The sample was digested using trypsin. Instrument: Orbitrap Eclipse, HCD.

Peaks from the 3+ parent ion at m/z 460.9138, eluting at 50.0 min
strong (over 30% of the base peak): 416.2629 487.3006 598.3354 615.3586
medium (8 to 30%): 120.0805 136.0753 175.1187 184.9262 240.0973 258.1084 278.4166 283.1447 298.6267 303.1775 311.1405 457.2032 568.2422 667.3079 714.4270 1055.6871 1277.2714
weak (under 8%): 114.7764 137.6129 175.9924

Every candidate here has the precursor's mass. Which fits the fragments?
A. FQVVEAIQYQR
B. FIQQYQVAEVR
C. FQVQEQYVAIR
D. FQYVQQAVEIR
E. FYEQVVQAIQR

E, which is FYEQVVQAIQR.

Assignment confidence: high, 99%
Fragment matches: 175.12: y1, 303.18: y2, 416.26: y3, 487.30: y4, 615.36: y5, 714.43: y6, 311.14: b2, 568.24: b4, 667.31: b5, 598.34: y5-NH3, 283.14: a2, 240.10: internal EQ-H2O, 258.11: internal EQ, 120.08: immonium F, 136.08: immonium Y